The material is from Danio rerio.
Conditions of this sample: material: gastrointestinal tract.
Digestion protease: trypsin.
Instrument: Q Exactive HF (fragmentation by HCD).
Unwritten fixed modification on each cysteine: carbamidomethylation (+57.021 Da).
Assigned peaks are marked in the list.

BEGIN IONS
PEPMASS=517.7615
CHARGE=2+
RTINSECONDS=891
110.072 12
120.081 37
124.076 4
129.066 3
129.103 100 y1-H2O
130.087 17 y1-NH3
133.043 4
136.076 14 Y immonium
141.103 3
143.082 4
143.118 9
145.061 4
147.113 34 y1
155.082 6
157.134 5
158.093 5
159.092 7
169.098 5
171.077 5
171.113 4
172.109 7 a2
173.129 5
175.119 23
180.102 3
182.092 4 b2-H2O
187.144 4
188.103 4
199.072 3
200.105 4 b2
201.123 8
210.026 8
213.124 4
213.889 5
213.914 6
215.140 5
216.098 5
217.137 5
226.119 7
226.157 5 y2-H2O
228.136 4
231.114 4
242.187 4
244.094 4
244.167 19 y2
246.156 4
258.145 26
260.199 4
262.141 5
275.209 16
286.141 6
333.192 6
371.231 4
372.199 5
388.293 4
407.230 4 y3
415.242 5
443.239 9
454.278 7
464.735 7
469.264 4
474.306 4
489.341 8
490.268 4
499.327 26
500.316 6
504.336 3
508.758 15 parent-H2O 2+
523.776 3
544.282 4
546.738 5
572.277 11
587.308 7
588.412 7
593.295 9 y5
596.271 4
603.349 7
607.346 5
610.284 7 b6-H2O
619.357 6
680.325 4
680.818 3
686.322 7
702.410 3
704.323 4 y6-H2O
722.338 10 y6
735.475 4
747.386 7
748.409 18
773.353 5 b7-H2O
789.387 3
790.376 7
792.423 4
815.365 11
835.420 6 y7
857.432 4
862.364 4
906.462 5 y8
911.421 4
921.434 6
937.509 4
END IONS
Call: QALEGEYPK - 0.99
Modifications: none; Formula: C46H71N11O16; Intensity explained: 33%; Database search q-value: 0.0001; Protein match: Conserved oligomeric Golgi complex subunit 5 (cog5, A0A2R8RQB0); Location: 358-366; Precursor neutral mass: 1033.508 Da